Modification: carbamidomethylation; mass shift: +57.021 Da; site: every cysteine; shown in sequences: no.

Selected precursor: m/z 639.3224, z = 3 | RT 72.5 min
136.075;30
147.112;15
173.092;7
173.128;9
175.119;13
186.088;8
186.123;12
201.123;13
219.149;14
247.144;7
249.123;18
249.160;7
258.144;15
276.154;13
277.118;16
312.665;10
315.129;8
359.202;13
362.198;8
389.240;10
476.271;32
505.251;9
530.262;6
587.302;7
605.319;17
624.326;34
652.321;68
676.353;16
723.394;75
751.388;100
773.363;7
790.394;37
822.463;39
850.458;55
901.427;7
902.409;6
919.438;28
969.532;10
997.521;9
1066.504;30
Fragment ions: 147.112 = y1, 276.154 = y2, 389.240 = y3, 476.271 = y4, 605.319 = y5, 676.353 = y6, 790.394 = y7, 919.438 = y8, 1066.504 = y9, 505.251 = b5, 652.321 = b6, 751.388 = b7, 850.458 = b8, 997.521 = b9, 258.144 = y2-H2O, 587.302 = y5-H2O, 773.363 = y7-NH3, 901.427 = y8-H2O, 902.409 = y8-NH3, 624.326 = a6, 723.394 = a7, 822.463 = a8, 969.532 = a9, 173.128 = internal SL-CO, 186.088 = internal NA, 201.123 = internal SL, 219.149 = internal FV-CO, 247.144 = internal FV, 249.123 = internal FE-CO, 277.118 = internal FE, 315.129 = internal ENA
Sequence: SRGFGFVVFENAESLEK
Est. probability: 0.99
Modifications: none
Molecular formula: C87H130N22O27
Calculated mass: 1914.9476 Da
Error: -1.2 ppm
Matched intensity: 87%
Backbone bonds with an ion: 12 of 16
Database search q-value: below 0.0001
Observed mass: 1914.945 Da
Residues whose order the peaks leave open: S1-G5

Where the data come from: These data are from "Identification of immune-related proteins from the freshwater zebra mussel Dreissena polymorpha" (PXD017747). Species: Dreissena polymorpha. Digestion: trypsin. Instrument of acquisition: Q Exactive HF.